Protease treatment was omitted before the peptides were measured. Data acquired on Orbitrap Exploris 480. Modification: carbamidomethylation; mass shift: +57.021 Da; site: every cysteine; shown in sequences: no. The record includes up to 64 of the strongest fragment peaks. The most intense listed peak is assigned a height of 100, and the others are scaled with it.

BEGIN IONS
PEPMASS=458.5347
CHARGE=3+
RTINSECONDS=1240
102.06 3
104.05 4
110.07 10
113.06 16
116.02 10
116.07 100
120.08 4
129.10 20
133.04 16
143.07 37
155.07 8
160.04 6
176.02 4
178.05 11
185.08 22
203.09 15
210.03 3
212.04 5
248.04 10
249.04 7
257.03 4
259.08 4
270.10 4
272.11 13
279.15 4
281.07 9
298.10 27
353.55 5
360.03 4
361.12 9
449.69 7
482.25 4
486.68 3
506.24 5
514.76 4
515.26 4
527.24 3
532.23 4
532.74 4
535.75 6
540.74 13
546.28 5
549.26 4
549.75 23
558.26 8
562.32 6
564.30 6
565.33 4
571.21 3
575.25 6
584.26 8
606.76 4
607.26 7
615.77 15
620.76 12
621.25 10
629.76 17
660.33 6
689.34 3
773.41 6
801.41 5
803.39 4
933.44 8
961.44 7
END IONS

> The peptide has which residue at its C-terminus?
Proline, written P.

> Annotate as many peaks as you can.
116.07: y1, 298.10: b2, 549.75: b9++, 629.76: b10++, 133.04: a1, 540.74: b9-H2O++, 620.76: b10-H2O++, 621.25: b10-NH3++, 110.07: immonium H, 449.69: b7++, 506.24: b8++, 270.10: a2, 689.34: y6, 571.21: b4

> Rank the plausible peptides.
CHCINGRLSCP 99%

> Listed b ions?
b2, b4, b7, b8, b9 and b10.

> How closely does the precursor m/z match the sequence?
Calculated m/z: 458.5339; error: +1.8 ppm.